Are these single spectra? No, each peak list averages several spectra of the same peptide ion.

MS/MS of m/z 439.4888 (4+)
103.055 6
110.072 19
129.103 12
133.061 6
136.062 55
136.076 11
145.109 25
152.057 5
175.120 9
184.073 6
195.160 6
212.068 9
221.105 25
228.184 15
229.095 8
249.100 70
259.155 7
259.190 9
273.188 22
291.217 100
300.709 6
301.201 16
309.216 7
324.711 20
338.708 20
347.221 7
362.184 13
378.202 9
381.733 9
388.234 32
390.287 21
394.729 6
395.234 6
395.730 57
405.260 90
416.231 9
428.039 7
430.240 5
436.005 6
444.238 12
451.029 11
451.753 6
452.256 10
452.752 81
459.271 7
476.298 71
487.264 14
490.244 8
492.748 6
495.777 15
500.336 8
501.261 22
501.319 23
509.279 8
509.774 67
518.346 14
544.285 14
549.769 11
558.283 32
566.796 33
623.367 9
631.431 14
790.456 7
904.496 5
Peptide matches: {"(+144.10)-K(+144.10)QMNNNNFANK(+144.10)": "very high, 99%"}
Mods: an iTRAQ 4-plex tag on the N-terminus, an iTRAQ 4-plex tag on K1 and an iTRAQ 4-plex tag on K11 | Formula: C66[13C]9H123N22[15N]3O21S | Matched intensity: 55% | Bond coverage: 9 of 10
Assignments: 145.109: whole tag; 229.095: internal NN; 273.188: b2 2+; 291.217: y1; 338.708: b3 2+; 388.234: y2-NH3; 395.730: b4 2+; 405.260: y2; 444.238: b5-NH3 2+; 452.752: b5 2+; 459.271: y3-NH3; 476.298: y3; 501.261: b6-NH3 2+; 509.774: b6 2+; 558.283: b7-NH3 2+; 566.796: b7 2+; 623.367: y4; 790.456: b4; 904.496: b5

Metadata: The sample derives from Plasmodium falciparum. Fragmentation was carried out by HCD.